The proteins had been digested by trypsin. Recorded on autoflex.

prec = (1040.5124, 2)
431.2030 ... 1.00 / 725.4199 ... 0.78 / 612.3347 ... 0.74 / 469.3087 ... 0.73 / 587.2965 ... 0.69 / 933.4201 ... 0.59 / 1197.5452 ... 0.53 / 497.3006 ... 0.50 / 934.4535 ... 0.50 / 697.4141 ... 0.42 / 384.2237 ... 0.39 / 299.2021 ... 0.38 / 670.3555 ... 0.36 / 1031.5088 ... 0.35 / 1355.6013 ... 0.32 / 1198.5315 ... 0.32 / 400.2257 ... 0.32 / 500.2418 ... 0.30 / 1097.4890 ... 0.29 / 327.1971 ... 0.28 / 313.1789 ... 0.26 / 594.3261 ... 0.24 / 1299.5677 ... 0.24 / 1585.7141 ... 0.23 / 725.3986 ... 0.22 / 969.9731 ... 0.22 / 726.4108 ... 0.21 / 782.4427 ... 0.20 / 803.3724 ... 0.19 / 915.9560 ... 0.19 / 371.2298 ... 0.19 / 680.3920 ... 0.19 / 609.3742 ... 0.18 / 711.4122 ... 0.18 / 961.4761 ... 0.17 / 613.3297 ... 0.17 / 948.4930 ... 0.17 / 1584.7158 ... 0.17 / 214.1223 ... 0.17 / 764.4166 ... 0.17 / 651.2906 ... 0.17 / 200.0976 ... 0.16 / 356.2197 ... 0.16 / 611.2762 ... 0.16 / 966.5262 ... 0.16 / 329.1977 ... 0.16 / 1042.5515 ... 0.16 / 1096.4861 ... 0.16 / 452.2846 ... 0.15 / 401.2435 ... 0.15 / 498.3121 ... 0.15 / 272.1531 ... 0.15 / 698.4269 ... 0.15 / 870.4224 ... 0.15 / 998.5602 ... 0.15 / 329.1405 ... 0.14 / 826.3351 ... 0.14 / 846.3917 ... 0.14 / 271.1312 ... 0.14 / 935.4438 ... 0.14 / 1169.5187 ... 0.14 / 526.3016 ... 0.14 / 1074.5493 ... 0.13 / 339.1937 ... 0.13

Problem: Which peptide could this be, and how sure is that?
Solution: AAAIGIDLGTTYSC[+57.0215]VGVFQH (99%)

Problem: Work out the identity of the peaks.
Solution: 431.2030 -> y(3)+, 725.4199 -> b(8)+, 612.3347 -> b(7)+, 587.2965 -> y(5)+, 933.4201 -> y(8)+, 1197.5452 -> y(10)+, 497.3006 -> b(6)+, 384.2237 -> b(5)+, 1031.5088 -> parent-H2O++, 1355.6013 -> y(12)+, 327.1971 -> b(4)+, 594.3261 -> b(7)-H2O+, 782.4427 -> b(9)+, 214.1223 -> b(3)+, 764.4166 -> b(9)-H2O+, 966.5262 -> b(11)-H2O+, 1096.4861 -> y(9)+, 846.3917 -> y(7)+

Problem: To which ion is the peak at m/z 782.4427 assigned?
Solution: Ion b(9)+ is the peak at m/z 782.4427: the first 9 residues (AAAIGIDLG), charge 1+.

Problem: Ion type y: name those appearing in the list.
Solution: y3, y5, y7, y8, y9, y10 and y12.